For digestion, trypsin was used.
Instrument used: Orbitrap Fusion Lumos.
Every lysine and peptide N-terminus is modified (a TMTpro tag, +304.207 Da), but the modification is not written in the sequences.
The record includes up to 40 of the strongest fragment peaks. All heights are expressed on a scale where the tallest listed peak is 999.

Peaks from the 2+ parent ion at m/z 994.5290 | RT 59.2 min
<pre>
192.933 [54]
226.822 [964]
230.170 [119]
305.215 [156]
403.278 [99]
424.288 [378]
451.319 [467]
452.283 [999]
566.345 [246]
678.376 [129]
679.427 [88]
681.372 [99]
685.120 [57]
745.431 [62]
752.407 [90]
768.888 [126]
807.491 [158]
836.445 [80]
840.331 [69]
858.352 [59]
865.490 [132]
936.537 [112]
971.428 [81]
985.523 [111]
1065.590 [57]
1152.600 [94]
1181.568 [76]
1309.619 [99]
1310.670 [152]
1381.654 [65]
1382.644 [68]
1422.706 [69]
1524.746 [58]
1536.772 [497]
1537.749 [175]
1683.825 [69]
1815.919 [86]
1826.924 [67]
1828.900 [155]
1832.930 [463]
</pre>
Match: FPEGTSEEQIDK (0.99)
Formula: C75[13C]14H140N16[15N]4O30 | Calculated mass: 1987.0395 Da | Cleavages seen: 8 of 11 | Order taken from the database: P2-E3, G4-T5, S6-E7
Peak identities: 451.319 = y_1; 566.345 = y_2; 679.427 = y_3; 807.491 = y_4; 936.537 = y_5; 1152.600 = y_7; 1310.670 = y_9; 1536.772 = y_11; 768.888 = y_11++; 452.283 = b_1; 678.376 = b_3; 836.445 = b_5; 1181.568 = b_8; 1309.619 = b_9; 1422.706 = b_10; 1537.749 = b_11; 424.288 = a_1; 985.523 = precursor-H2O++; 305.215 = intact tag